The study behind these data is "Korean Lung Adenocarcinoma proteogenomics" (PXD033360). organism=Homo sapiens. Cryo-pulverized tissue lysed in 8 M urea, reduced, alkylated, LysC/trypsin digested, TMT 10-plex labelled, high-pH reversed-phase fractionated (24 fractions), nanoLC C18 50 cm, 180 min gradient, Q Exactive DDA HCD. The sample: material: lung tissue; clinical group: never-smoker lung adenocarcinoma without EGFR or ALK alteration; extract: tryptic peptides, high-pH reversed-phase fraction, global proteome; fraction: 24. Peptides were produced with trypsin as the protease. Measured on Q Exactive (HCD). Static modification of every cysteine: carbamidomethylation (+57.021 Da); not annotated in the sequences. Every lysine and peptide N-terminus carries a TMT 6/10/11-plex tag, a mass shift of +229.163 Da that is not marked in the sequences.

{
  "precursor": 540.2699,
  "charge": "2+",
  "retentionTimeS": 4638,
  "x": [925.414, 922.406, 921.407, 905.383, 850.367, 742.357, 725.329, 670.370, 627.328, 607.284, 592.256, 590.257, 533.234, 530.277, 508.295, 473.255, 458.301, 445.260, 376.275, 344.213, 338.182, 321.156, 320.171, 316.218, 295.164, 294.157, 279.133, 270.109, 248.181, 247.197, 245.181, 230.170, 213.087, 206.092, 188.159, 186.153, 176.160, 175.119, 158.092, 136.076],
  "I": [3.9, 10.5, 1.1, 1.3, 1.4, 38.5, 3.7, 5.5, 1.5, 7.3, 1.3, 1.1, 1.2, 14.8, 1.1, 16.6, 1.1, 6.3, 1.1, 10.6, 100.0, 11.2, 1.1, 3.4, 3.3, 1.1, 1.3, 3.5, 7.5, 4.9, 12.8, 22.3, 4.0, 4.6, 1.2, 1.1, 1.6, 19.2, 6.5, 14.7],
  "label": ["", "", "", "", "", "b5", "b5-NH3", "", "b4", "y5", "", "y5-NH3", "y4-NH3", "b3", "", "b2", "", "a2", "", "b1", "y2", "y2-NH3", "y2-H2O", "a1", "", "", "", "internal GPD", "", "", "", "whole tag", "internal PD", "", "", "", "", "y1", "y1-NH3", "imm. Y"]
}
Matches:
1. NEGPDYR [very high, 99%]
Chemical formula: C43[13C]4H71N12[15N]O16; Explained intensity: 81%; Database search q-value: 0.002; Protein match: Pleckstrin homology domain-containing family A member 5 (PLEKHA5, Q9HAU0); Protein positions: 799-805; Taxon: Homo sapiens; Observed mass: 1078.525 Da; Order not shown by the fragments: none